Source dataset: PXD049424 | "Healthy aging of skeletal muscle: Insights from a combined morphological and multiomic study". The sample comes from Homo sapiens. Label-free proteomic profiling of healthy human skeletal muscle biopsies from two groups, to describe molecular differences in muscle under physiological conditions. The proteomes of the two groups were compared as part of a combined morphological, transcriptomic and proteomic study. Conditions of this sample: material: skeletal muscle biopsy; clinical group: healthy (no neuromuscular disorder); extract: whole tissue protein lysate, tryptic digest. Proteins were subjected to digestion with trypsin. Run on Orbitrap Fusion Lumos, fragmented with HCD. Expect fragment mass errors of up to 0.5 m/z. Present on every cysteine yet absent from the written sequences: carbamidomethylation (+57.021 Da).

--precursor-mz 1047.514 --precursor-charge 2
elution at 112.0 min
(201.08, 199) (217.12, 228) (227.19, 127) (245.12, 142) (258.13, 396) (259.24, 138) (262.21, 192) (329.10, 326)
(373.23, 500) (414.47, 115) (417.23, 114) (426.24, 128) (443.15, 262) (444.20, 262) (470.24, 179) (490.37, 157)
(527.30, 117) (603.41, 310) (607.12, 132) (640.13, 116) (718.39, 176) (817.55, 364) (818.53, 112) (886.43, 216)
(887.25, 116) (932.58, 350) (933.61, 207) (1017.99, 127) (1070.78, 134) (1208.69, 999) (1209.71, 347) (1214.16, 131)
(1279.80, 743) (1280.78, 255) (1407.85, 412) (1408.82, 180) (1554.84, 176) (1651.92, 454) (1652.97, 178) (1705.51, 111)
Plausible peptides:
#1 [+27.9949]-GDGANPFQAYLDVDLTLTR (prob. 85%)
Molecular formula: C92H140N24O32
Calculated mass: 2093.0065 Da
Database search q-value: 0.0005
From protein: Reticulon-2 (RTN2, O75298)
Residues: 407-425
Organism: Homo sapiens
Order not fixed by the main ion series: G1-D2, Y10-L11, T16-R19
Assigned peaks:
| m/z | ion |
|---|---|
| 201.08 | b2 |
| 258.13 | b3 |
| 329.10 | b4 |
| 426.24 | b5-NH3 |
| 443.15 | b5 |
| 490.37 | y4 |
| 603.41 | y5 |
| 718.39 | y6 |
| 817.55 | y7 |
| 818.53 | y7 13C |
| 886.43 | b9 |
| 887.25 | b9 13C |
| 932.58 | y8 |
| 933.61 | y8 13C |
| 1208.69 | y10 |
| 1209.71 | y10 13C |
| 1279.80 | y11 |
| 1280.78 | y11 13C |
| 1407.85 | y12 |
| 1408.82 | y12 13C |
| 1554.84 | y13 |
| 1651.92 | y14 |
| 1652.97 | y14 13C |